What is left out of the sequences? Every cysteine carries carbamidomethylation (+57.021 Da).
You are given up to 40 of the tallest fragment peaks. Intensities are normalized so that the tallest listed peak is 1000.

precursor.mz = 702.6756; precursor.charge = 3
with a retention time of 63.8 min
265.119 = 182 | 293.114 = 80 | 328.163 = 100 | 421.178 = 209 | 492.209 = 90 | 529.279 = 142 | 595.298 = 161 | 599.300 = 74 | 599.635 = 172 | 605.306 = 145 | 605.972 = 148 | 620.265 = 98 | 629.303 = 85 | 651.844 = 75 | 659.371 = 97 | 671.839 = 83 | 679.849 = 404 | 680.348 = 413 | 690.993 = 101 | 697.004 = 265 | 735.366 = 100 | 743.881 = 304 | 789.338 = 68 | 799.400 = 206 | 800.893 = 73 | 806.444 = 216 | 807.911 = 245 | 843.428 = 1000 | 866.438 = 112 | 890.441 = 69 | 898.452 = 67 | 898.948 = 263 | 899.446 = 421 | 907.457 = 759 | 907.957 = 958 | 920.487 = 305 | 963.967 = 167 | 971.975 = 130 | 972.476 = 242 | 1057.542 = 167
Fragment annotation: none
Call: no peptide assigned
Measured neutral mass: 2105.005 Da

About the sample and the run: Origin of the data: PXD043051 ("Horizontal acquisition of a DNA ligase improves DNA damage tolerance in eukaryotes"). The sample originates from Adineta vaga. Sample conditions: material: whole animal soluble protein extract. Enzyme used for proteolysis: trypsin. The instrument in this experiment was timsTOF Pro.